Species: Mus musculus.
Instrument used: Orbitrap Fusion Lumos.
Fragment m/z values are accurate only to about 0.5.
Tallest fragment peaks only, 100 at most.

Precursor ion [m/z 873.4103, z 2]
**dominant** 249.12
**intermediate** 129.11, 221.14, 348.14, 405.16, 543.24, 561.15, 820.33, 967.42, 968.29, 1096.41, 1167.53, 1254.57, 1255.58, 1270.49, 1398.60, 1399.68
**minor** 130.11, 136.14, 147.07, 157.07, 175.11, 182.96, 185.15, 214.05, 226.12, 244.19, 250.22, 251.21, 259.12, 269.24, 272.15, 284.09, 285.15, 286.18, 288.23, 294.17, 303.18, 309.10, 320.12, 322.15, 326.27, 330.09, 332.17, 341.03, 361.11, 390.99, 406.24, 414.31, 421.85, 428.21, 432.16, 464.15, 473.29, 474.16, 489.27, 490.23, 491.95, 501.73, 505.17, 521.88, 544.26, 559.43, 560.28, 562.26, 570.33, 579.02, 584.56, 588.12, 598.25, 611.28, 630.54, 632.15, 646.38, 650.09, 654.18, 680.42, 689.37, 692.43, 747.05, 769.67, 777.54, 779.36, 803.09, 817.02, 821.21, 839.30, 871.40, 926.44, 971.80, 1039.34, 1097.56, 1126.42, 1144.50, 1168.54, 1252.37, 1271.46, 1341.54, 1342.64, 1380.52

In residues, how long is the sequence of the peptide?
Residue count: 15.

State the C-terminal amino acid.
Lysine [K].

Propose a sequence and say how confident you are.
[Ammonia-loss]-QHVGSSAEFMEAWRK
Assignment confidence: confident

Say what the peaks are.
m/z 129.11: y1-18
m/z 147.07: y1
m/z 221.14: a2
m/z 249.12: b2
m/z 285.15: y2-18
m/z 286.18: y2-17
m/z 303.18: y2
m/z 320.12: a3
m/z 330.09: b3-18
m/z 348.14: b3
m/z 405.16: b4
m/z 406.24: b4 M+1
m/z 474.16: b5-18
m/z 489.27: y3
m/z 543.24: y4-17
m/z 544.26: y4-17 M+1
m/z 560.28: y4
m/z 561.15: b6-18
m/z 689.37: y5
m/z 779.36: b8
m/z 820.33: y6
m/z 821.21: y6 M+1
m/z 926.44: b9
m/z 967.42: y7
m/z 968.29: y7 M+1
m/z 1039.34: b10-18
m/z 1096.41: y8
m/z 1097.56: y8 M+1
m/z 1167.53: y9
m/z 1254.57: y10
m/z 1255.58: y10 M+1
m/z 1341.54: y11
m/z 1380.52: y12-18
m/z 1398.60: y12
m/z 1399.68: y12 M+1